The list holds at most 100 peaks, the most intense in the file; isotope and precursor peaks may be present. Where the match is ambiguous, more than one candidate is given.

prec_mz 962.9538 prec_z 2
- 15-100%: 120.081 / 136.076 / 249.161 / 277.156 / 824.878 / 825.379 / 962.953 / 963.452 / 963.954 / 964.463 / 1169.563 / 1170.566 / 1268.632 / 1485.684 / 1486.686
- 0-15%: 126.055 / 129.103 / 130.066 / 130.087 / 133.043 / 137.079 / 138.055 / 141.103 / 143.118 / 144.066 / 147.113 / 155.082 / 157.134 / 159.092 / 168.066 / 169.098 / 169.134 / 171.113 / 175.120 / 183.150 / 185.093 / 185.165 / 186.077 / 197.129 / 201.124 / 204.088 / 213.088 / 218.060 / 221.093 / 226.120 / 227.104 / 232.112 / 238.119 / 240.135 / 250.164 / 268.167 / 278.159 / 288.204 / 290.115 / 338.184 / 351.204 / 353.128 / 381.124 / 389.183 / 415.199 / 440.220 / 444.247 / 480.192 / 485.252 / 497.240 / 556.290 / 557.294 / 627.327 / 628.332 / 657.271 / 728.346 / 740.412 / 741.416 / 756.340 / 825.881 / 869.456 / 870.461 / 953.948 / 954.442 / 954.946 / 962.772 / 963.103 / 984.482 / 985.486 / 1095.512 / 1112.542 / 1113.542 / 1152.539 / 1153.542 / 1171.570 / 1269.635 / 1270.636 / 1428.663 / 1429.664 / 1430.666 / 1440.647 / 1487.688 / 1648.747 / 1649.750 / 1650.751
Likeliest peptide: YIYGC[Carbamidomethyl]VGQDELAAFYR (prob. 99%)
Mods: carbamidomethylation on C5; Calculated mass: 1923.8825 Da; Matched intensity: 83%; Bond coverage: 14 of 15; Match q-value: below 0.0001; Observed mass: 1923.893 Da; Residues the ladder does not order: Y1-I2
Peak assignments:
120.081 → Imm-F
133.043 → Imm-C(cam)
136.076 → Imm-Y
137.079 → Imm-Y isotope
175.120 → y1
218.060 → int(GC[Carbamidomethyl])
221.093 → int(YG)
249.161 → a2
250.164 → a2 isotope
277.156 → b2
278.159 → b2 isotope
338.184 → y2
381.124 → int(YGC[Carbamidomethyl])
440.220 → b3
480.192 → int(YGC[Carbamidomethyl]V)
485.252 → y3
497.240 → b4
556.290 → y4
557.294 → y4 isotope
627.327 → y5
628.332 → y5 isotope
657.271 → b5
728.346 → a6
740.412 → y6
741.416 → y6 isotope
756.340 → b6
824.878 → y14++
825.379 → y14++ isotope
825.881 → y14++ 2nd isotope
869.456 → y7
870.461 → y7 isotope
953.948 → p-H2O++
954.442 → p-NH3++
954.946 → p-NH3++ isotope
962.953 → p++
963.452 → p++ isotope
963.954 → p++ 2nd isotope
964.463 → p++ 3rd isotope
984.482 → y8
985.486 → y8 isotope
1095.512 → y9-NH3
1112.542 → y9
1113.542 → y9 isotope
1152.539 → y10-NH3
1153.542 → y10-NH3 isotope
1169.563 → y10
1170.566 → y10 isotope
1171.570 → y10 2nd isotope
1268.632 → y11
1269.635 → y11 isotope
1270.636 → y11 2nd isotope
1428.663 → y12
1429.664 → y12 isotope
1430.666 → y12 2nd isotope
1440.647 → b13
1485.684 → y13
1486.686 → y13 isotope
1487.688 → y13 2nd isotope
1648.747 → y14
1649.750 → y14 isotope
1650.751 → y14 2nd isotope

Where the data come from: The origin of the sample is Bombyx mori. The sample: extract: HILIC glycopeptide enrichment, trypsin in-solution digest. The peptides come from proteins digested with trypsin. Run on Q Exactive HF, fragmented with HCD.